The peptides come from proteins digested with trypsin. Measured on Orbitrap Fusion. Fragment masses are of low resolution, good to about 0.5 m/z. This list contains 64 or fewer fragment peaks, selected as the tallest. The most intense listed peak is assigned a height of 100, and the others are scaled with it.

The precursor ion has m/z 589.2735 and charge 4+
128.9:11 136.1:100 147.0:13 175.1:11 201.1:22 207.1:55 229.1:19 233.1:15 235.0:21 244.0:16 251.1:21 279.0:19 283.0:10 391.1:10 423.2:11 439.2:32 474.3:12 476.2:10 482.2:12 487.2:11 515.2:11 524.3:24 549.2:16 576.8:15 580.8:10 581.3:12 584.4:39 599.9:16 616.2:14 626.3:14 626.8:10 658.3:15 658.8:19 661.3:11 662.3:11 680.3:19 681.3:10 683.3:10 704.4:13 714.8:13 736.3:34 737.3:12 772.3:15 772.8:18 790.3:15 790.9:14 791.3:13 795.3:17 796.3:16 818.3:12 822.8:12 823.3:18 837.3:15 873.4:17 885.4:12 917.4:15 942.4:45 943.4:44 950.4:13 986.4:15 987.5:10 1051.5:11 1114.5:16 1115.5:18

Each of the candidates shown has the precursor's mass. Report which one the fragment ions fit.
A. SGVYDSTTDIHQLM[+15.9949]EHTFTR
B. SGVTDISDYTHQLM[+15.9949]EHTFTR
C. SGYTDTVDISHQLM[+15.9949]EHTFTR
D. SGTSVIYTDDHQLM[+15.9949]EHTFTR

SGVYDSTTDIHQLM[+15.9949]EHTFTR, candidate A.

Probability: 99%
Peak assignments: immonium Y 136.1, y1 175.1, b3 244.0, y3 423.2, y10(3+) 439.2, y4 524.3, y13(3+) 549.2, y10(2+) 658.3, y5 661.3, y11(2+) 714.8, y12(2+) or y6-H2O 772.3, y6 790.3, y13(2+) 823.3, y14(2+) 873.4, y15(2+) 917.4